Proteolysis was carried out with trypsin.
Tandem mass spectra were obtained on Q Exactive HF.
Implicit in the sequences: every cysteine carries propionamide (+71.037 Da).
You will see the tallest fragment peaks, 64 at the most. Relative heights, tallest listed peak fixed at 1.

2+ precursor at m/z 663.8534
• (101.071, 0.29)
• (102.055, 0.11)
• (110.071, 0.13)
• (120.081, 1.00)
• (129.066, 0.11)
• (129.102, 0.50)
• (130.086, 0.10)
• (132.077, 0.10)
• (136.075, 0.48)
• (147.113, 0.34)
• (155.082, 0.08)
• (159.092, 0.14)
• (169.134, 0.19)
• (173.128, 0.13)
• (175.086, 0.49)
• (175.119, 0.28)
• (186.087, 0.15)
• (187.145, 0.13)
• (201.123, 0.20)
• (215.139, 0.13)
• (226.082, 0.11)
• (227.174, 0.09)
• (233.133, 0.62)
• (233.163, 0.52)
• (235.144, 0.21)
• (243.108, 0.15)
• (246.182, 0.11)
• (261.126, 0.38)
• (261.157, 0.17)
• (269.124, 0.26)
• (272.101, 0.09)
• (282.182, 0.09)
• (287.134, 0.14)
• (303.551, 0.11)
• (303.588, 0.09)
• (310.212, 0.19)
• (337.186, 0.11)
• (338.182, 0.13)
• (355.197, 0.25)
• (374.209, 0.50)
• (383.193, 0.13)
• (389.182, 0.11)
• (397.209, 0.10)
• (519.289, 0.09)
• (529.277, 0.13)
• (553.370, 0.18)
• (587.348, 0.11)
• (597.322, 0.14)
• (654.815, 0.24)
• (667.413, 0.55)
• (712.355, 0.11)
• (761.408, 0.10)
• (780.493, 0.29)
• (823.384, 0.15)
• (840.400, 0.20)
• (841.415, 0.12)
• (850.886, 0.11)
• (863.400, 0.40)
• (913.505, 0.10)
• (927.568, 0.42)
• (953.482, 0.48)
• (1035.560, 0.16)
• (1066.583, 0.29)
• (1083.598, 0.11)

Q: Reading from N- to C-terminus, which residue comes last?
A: K, lysine.

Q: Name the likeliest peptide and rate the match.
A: M(ox)LLLQDLSSYK
Reliability: near certain
Alternative assignments: n/a

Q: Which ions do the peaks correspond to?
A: y1 (147.113), y3 (397.209), y5 (597.322), y6 (712.355), y7 (840.400), y8 (953.482), y9 (1066.583), b2 (261.126), b3 (374.209), y1-H2O (129.102), y1-NH3 (130.086), y7-NH3 (823.384), b3-CH4SO (310.212), a2 (233.133), Q immonium (101.071), Y immonium (136.075)

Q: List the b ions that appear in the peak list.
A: b2 and b3.

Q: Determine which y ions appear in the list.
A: y1, y3, y5, y6, y7, y8 and y9.

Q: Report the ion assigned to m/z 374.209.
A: Assignment for m/z 374.209: b3, i.e. the first 3 residues (MLL), charge 1+.